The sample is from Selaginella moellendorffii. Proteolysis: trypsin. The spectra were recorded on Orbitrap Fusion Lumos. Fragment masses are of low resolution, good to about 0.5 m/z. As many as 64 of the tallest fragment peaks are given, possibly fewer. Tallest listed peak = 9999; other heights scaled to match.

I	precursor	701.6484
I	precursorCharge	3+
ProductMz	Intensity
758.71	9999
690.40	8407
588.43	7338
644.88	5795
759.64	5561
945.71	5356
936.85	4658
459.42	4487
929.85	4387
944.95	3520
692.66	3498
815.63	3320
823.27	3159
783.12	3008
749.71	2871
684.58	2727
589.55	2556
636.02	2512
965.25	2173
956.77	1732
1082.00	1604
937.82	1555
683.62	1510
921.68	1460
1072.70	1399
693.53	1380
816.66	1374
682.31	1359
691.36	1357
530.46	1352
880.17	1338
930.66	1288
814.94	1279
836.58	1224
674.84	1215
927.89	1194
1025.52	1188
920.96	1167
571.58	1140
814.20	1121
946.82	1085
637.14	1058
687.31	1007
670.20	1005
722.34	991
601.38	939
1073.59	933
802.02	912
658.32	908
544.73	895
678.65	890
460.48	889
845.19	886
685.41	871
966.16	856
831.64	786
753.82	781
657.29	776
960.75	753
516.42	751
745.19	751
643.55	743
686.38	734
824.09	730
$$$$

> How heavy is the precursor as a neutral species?
Applying (m/z − 1.00728) × 3 yields 2101.923 Da.

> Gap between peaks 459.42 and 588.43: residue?
It works out to 129.01, which fits glutamate (E) (residue mass 129.04).

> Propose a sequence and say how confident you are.
  DVSIM(+15.99)HEDESENLENVAR (99%)

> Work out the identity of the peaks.
- 459.42: y4
- 460.48: y4 M+1
- 516.42: y9^2
- 588.43: y5
- 589.55: y5 M+1
- 636.02: b11-H2O^2
- 644.88: b11^2
- 684.58: y6-NH3
- 685.41: y6-NH3 M+1
- 758.71: b13^2
- 815.63: y7
- 816.66: y7 M+1
- 823.27: b14^2
- 845.19: y14^2
- 880.17: b15^2
- 929.85: b16^2
- 944.95: y16^2
- 965.25: b17^2

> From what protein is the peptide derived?
Phosphotransferase (SELMODRAFT_269299, D8SWF6), residues 348 to 365.

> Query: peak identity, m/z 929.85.
What appears at m/z 929.85 is b16^2, namely the first 16 residues (DVSIMHEDESENLENV), charge 2+.

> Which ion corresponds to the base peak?
m/z 758.71 corresponds to b13^2, i.e. the first 13 residues (DVSIMHEDESENL), charge 2+.